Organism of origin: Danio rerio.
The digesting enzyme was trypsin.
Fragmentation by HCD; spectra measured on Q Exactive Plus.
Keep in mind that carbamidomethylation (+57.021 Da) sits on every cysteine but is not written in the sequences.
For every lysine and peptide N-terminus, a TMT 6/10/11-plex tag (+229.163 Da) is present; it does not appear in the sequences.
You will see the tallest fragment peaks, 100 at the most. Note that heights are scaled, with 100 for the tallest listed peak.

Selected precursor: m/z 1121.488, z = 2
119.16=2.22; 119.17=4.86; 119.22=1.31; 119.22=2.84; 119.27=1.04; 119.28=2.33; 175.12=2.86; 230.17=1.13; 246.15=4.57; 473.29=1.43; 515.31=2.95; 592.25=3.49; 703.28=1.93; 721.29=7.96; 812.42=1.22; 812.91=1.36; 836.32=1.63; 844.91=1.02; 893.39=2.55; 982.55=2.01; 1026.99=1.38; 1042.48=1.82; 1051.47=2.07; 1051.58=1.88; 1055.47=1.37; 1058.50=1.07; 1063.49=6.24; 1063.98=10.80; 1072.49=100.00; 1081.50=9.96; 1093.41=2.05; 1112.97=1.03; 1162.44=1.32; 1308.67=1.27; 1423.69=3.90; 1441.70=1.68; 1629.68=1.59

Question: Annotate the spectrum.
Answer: 175.12 = y1, 246.15 = y2, 592.25 = y5, 721.29 = y6, 836.32 = y7, 1093.41 = y10, 515.31 = b2, 982.55 = b7, 703.28 = y6-18, 1162.44 = y11-98, 1629.68 = y16-98, 893.39 = y17-98(2+), 1051.58 = b8-98, 1308.67 = b11-98, 1423.69 = b12-98, 1072.49 = parent-98(2+), 1112.97 = parent-17(2+), 230.17 = cleaved tag

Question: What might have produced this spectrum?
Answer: ERPAAVES[+79.9663]AGEDEGCEAR
Confidence: confident